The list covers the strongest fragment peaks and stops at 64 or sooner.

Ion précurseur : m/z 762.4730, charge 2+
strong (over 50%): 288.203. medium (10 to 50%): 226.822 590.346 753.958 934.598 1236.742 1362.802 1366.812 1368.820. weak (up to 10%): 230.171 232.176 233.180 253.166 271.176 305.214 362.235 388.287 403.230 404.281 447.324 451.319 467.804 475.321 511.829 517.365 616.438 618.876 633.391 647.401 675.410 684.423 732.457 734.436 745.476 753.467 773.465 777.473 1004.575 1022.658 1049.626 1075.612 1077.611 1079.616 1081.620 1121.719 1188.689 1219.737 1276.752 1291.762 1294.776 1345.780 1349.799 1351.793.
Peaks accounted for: y2 at 288.203, b6 at 1236.742, y5 at 934.598, prec-NH3^2 at 753.958, b3 at 590.346, b6^2 at 618.876, y5^2 at 467.804, internal DK(+304.21)V at 647.401, y2-NH3 at 271.176, whole tag at 305.214, b5 at 1121.719, prec-H2O^2 at 753.467, b7^2 at 675.410, y3 at 403.230, b1 at 362.235, y6 at 1049.626, a2 at 447.324, b2 at 475.321, b4^2 at 511.829, b4 at 1022.658
Likeliest peptide: (+304.21)-GIDK(+304.21)VDIR (very high)
Modifications: a TMTpro tag on the N-terminus and a TMTpro tag on K4; Chemical formula: C55[13C]14H120N14[15N]4O19; Calculated monoisotopic mass: 1522.9328 Da; Cleavages seen: 7 of 7; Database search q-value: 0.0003; Organism: Bdellovibrio bacteriovorus

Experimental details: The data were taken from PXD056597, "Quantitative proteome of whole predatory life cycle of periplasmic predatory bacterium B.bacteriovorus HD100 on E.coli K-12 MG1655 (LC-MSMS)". The sample under study is from Bdellovibrio bacteriovorus HD100. Sample details: strain: HD100 and K-12 MG1655; material: cell pellet; genotype: wild type; medium: Ca/HEPES buffer. The protein sample was treated with trypsin for digestion. The data come from Orbitrap Fusion Lumos.